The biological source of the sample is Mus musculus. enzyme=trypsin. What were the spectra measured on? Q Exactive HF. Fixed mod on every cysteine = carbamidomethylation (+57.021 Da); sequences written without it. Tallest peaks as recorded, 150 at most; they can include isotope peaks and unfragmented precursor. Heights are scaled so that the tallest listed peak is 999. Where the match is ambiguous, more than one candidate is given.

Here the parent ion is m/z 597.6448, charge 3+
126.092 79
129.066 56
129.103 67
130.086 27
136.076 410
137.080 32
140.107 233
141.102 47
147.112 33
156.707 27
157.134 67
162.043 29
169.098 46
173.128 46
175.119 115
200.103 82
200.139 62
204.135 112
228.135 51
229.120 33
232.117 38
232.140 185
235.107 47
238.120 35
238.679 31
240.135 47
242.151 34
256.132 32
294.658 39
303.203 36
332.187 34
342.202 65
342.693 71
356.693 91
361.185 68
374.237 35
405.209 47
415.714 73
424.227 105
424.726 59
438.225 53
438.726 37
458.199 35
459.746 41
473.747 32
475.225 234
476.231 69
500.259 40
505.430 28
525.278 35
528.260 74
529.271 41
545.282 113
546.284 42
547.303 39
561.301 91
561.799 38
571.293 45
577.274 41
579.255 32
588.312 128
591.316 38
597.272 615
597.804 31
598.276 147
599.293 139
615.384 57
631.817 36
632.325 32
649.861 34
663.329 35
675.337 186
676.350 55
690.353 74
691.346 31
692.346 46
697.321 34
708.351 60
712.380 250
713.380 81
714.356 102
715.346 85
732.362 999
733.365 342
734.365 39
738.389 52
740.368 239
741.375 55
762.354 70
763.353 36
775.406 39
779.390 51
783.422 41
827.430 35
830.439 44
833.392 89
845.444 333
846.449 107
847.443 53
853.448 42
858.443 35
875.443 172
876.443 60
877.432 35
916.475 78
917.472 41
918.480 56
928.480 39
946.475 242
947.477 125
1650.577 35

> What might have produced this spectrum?
IGHGYK[+56.0262]YAIGSLNEGR
ID confidence: fairly confident

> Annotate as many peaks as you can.
136.076,immonium Y
137.080,immonium Y iso1
175.119,y1
200.139,internal-LN-CO
228.135,internal-LN
232.140,y2
235.107,internal-YA
238.120,y4^2
242.151,internal-AIG
294.658,y5^2
356.693,b6^2
361.185,y3
438.225,b7^2
438.726,b7^2 iso1
458.199,y4-NH3
473.747,b8^2
475.225,y4
476.231,y4 iso1
500.259,a5
528.260,b5
571.293,y5-NH3
588.312,y5
649.861,b12-H2O^2
675.337,y6
712.380,b6
713.380,b6 iso1
714.356,y7-H2O
715.346,y7-NH3
732.362,y7
733.365,y7 iso1
734.365,y7 iso2
827.430,y8-H2O
845.444,y8
846.449,y8 iso1
847.443,a7
875.443,b7
876.443,b7 iso1
916.475,y9
917.472,y9 iso1
918.480,a8
928.480,b8-H2O
946.475,b8
947.477,b8 iso1

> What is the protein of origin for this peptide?
Short/branched chain specific acyl-CoA dehydrogenase, mitochondrial (Acadsb, Q9DBL1), residues 279 to 294.

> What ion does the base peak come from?
The peak at m/z 732.362 is the ion y7, which here means the last 7 residues (GSLNEGR), charge 1+.

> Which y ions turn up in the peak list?
y1, y2, y3, y4, y5, y6, y7, y8 and y9.

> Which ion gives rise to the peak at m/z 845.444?
The signal at m/z 845.444 corresponds to y8, namely the last 8 residues (IGSLNEGR), charge 1+.